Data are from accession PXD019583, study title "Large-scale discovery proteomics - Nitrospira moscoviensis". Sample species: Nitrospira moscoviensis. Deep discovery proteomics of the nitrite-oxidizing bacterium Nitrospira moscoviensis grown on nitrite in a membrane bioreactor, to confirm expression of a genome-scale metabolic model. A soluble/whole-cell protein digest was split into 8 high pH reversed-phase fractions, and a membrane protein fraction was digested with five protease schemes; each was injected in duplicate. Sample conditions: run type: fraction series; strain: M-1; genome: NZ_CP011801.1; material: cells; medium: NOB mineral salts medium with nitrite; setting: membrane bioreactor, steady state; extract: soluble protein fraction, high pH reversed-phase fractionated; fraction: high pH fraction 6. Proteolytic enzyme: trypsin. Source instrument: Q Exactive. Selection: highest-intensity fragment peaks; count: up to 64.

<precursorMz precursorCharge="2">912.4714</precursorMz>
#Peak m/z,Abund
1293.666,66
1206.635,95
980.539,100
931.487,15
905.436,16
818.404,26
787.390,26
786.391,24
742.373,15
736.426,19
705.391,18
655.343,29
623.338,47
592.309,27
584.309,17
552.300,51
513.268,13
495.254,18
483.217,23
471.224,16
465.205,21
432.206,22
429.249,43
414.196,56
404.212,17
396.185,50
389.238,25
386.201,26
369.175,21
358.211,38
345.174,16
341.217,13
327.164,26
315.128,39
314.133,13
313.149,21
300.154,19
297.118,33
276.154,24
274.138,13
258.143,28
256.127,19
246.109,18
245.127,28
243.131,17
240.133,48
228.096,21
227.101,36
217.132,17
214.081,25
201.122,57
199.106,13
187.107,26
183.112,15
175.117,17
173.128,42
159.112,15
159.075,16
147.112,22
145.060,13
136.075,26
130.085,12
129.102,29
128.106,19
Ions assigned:
147.112,y1 +K
276.154,y2 +E
389.238,y3 +L
552.300,y4 +Y
623.338,y5 +A
736.426,y6 +L
980.539,y8 +PF
1206.635,y10 +PE
1293.666,y11 +S
201.122,b2 +VT
258.143,b3 +G
345.174,b4 +S
432.206,b5 +S
129.102,y1-H2O
130.085,y1-NH3
183.112,b2-H2O
240.133,b3-H2O
327.164,b4-H2O
414.196,b5-H2O
513.268,b6-H2O
173.128,a2
404.212,a5
145.060,int(GS)
159.075,int(TG)
159.112,int(SV-CO)
187.107,int(SV)
199.106,int(PE-CO)
217.132,int(PF-CO)
227.101,int(PE)
228.096,int(TGS-H2O)
243.131,int(LE)
245.127,int(PF)
246.109,int(TGS)
256.127,int(SSV-H2O)
274.138,int(SSV)
314.133,int(SPE)
358.211,int(PFL)
429.249,int(PFLA)
471.224,int(PEPF)
584.309,int(PEPFL)
592.309,int(PFLAY)
655.343,int(PEPFLA)
705.391,int(PFLAYL)
136.075,Imm-Y
Peptide call: VTGSSVSPEPFLAYLEK, probability 99%
Modified residues: none | Elemental formula: C84H130N18O27 | Intensity explained: 74% | Bond coverage: 13 of 16 | Taxon: Nitrospira moscoviensis | Residues whose order the peaks leave open: V1-T2, P8-E9, P10-F11